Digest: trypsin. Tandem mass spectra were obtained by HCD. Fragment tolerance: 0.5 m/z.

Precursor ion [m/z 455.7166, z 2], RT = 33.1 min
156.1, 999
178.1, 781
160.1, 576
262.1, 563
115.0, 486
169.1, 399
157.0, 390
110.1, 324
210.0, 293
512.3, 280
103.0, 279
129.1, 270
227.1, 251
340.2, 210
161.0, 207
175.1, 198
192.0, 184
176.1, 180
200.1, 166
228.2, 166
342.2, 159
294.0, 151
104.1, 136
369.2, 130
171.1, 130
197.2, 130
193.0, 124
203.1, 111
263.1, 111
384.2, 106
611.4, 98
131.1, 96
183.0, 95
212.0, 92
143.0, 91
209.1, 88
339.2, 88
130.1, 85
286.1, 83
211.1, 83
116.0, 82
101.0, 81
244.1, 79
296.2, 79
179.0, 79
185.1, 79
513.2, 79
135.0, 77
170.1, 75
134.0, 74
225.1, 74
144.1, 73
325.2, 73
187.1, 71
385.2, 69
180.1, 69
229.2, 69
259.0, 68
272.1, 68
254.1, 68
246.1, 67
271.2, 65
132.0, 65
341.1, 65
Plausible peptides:
#1 SDPVGDLAH: 99%
Modifications: none
Elemental formula: C38H59N11O15
Error: -0.6 ppm
Matched intensity: 25%
Bond coverage: 6 of 8
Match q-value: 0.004
Precursor neutral mass: 909.419 Da
Termini: one end was not made by the enzyme
Order not shown by the fragments: S1-D2, G5-D6
Ions assigned:
- y(1), 156.1
- imm. H, 110.1
- y(5), 512.3
- y(2), 227.1
- y(3), 340.2
- a(2), 175.1
- b(2), 203.1
- y(6), 611.4
- y(2)-H2O, 209.1
- b(2)-H2O, 185.1
- y(5) isotope, 513.2
- a(3), 272.1